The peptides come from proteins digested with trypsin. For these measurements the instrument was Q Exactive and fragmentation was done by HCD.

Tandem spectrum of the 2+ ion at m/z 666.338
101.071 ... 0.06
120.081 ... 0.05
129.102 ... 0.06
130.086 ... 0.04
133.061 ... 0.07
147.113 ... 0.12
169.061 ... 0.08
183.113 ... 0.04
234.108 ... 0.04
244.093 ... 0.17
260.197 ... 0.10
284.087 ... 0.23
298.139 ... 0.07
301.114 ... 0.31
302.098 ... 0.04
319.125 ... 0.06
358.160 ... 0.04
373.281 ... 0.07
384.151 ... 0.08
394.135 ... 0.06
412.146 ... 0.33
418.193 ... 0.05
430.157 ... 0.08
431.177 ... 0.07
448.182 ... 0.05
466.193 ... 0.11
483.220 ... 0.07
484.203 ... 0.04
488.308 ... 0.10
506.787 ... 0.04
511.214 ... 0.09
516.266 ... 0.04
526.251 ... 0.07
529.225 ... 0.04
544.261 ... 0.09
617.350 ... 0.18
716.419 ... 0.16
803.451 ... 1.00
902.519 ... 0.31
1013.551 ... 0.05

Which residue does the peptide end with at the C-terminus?
Lysine, K.

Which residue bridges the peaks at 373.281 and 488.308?
The gap is 115.027, which matches aspartate (D), residue mass 115.027.

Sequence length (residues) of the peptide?
Number of residues: 12.

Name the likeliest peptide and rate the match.
EGDQVSVEDLLK (near certain)

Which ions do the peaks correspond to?
immonium Q	101.071
y1-H2O	129.102
y1-NH3	130.086
y1	147.113
b2-H2O	169.061
internal-DQ	244.093
y2	260.197
b3-H2O	284.087
internal-GDQ	301.114
b3	302.098
internal-EDL	358.160
y3	373.281
b4-H2O	412.146
b4	430.157
internal-SVED	431.177
y4	488.308
y9-H2O^2	506.787
b5-H2O	511.214
b5	529.225
y5	617.350
y6	716.419
y7	803.451
y8	902.519
y9-NH3	1013.551